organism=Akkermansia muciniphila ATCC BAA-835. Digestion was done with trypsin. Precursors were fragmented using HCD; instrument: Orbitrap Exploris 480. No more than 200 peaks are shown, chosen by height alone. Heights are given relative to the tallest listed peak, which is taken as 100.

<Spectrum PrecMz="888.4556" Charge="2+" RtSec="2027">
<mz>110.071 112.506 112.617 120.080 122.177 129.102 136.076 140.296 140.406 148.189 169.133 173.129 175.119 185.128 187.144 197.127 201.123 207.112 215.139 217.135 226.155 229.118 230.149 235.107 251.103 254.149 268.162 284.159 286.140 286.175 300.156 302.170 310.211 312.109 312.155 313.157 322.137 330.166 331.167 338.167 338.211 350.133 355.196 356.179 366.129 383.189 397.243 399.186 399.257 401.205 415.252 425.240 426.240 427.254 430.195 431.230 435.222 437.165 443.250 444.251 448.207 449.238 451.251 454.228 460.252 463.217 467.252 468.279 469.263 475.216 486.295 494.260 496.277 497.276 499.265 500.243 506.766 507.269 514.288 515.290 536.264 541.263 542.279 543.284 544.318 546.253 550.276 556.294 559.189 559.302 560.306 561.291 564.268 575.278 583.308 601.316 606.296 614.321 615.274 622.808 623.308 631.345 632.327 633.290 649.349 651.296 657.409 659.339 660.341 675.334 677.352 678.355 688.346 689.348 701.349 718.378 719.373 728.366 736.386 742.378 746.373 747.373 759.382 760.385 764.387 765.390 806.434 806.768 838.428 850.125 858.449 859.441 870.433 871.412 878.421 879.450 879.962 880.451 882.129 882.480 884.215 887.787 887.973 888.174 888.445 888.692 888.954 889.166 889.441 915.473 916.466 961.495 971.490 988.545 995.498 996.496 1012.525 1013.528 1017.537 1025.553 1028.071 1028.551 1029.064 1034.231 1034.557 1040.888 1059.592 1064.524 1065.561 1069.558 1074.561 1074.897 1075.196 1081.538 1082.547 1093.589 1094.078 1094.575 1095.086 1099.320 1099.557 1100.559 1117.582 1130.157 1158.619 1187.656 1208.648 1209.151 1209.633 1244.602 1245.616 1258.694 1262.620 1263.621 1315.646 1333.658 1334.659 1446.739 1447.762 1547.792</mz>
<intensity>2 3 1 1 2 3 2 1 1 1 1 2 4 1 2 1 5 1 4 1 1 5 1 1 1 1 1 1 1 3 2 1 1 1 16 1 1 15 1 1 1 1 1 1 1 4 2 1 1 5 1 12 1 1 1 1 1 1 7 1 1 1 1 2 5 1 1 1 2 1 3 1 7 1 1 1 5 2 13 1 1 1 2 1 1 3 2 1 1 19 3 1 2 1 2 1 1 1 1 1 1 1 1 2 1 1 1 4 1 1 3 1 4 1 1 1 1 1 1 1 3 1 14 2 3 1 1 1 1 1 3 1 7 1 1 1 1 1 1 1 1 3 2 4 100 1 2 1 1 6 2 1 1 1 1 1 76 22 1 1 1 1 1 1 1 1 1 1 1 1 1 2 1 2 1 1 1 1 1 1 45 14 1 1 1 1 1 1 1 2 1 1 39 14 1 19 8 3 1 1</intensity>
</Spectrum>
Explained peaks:
y(1)+ +R 175.119
y(4)+ +PC[+71.0371]L 559.302
y(5)+ +E 688.346
y(6)+ +A 759.382
y(7)+ +V 858.449
y(8)+ +G 915.473
y(9)+ +P 1012.525
y(9)++ 506.766
y(10)+ +S 1099.557
y(11)+ +Y 1262.620
y(12)+ +A 1333.658
y(13)+ +L 1446.739
y(14)+ +T 1547.792
b(2)+ +DL 229.118
b(3)+ +T 330.166
b(4)+ +L 443.250
b(5)+ +A 514.288
b(6)+ +Y 677.352
b(7)+ +S 764.387
y(4)-NH3+ 542.279
y(8)-H2O++ 449.238
y(9)-NH3+ 995.498
y(10)-H2O+ 1081.538
y(11)-H2O+ 1244.602
y(11)-H2O++ 622.808
y(12)-H2O+ 1315.646
b(3)-H2O+ 312.155
b(4)-H2O+ 425.240
b(5)-H2O+ 496.277
b(6)-H2O+ 659.339
b(7)-H2O+ 746.373
a(2)+ 201.123
a(3)+ 302.170
a(4)+ 415.252
a(5)+ 486.295
a(7)+ 736.386
prec-H2O++ 879.450
int LA 185.128
int LT-CO 187.144
int LT-H2O 197.127
int AY-CO 207.112
int LT 215.139
int AY 235.107
int YS 251.103
int PGV 254.149
int TLA 286.175
int VAE 300.156
int LAYS 435.222
int PGVAE 454.228
Imm-Y 136.076
b(3)-H2O+ M+1 313.157
b(3)+ M+1 331.167
b(4)-H2O+ M+1 426.240
b(4)+ M+1 444.251
b(5)-H2O+ M+1 497.276
y(9)++ M+1 507.269
b(5)+ M+1 515.290
y(4)-NH3+ M+1 543.284
y(4)+ M+1 560.306
y(11)-H2O++ M+1 623.308
b(6)-H2O+ M+1 660.341
b(6)+ M+1 678.355
y(5)+ M+1 689.348
b(7)-H2O+ M+1 747.373
y(6)+ M+1 760.385
b(7)+ M+1 765.390
y(9)-NH3+ M+1 996.496
y(9)+ M+1 1013.528
y(10)-H2O+ M+1 1082.547
y(10)+ M+1 1100.559
y(11)-H2O+ M+1 1245.616
y(11)+ M+1 1263.621
y(12)+ M+1 1334.659
Interpretation: DLTLAYSPGVAEPC[+71.0371]LR (moderate, 70%); alternatively anything else (very low, 30%)